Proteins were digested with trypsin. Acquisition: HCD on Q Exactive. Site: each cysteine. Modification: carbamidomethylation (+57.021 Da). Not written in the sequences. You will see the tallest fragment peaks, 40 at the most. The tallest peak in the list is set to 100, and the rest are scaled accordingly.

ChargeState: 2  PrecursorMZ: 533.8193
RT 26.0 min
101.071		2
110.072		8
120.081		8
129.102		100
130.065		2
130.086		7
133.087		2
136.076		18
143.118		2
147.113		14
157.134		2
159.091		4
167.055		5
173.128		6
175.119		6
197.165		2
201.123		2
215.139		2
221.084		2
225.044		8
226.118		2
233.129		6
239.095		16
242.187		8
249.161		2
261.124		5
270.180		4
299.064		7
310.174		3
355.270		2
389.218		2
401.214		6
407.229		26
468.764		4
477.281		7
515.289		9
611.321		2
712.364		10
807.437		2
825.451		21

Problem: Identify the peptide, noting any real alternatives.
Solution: {"LKLTGFPYK": "secure"}

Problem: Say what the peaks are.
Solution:
y1+ +K 147.113
y2+ +Y 310.174
y3+ +P 407.229
y5+ +GF 611.321
y6+ +T 712.364
y7+ +L 825.451
y8++ +K 477.281
b2+ +LK 242.187
b3+ +L 355.270
y1-H2O+ 129.102
y1-NH3+ 130.086
y3-H2O+ 389.218
y7-H2O+ 807.437
y8-NH3++ 468.764
F immonium 120.081
Y immonium 136.076

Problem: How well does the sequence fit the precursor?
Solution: The m/z calculates to 533.8184, so the error is +1.7 ppm.

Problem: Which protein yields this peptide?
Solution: Ribosome biogenesis protein BMS1 homolog (BMS1, Q14692), residues 1027 to 1035.

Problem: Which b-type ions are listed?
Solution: b2 and b3.

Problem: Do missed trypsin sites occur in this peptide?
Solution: 1 missed: after K2.